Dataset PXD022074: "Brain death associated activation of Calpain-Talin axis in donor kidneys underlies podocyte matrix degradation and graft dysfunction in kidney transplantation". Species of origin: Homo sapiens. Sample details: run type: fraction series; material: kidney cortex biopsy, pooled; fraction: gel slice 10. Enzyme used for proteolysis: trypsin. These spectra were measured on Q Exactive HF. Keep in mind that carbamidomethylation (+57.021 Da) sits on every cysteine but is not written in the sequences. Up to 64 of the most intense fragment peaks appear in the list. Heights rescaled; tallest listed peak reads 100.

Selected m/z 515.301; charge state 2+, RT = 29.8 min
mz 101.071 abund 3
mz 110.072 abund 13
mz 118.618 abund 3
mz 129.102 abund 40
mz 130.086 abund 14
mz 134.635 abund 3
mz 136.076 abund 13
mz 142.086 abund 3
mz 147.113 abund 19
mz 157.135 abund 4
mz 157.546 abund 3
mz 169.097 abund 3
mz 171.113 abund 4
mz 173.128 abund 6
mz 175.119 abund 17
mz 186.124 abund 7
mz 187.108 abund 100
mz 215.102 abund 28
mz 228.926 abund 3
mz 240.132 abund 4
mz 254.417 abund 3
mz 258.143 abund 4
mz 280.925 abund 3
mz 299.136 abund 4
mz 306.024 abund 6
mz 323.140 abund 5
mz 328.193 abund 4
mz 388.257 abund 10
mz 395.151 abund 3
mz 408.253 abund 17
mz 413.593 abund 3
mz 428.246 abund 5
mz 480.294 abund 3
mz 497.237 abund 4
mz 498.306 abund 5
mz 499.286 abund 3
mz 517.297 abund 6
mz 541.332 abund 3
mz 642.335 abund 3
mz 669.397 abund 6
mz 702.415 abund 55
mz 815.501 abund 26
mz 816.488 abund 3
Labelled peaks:
y1 +K 147.113
y3 +LQ 388.257
y4 +E 517.297
y6 +GK 702.415
y7 +I 815.501
y7++ 408.253
b2 +DV 215.102
b3 +I 328.193
b6 +GKE 642.335
y1-H2O 129.102
y1-NH3 130.086
y2-NH3 258.143
y4-H2O 499.286
a2 187.108
int IG 171.113
int GK 186.124
Imm-Q 101.071
Potential peptides:
- DVIGKELQK | 0.98
Molecular formula: C45H80N12O15; Monoisotopic mass: 1028.5866 Da; Explained intensity: 73%; Backbone bonds with an ion: 5 of 8; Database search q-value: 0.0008; Taxon: Homo sapiens; Order not shown by the fragments: D1-V2, G4-K5, L7-Q8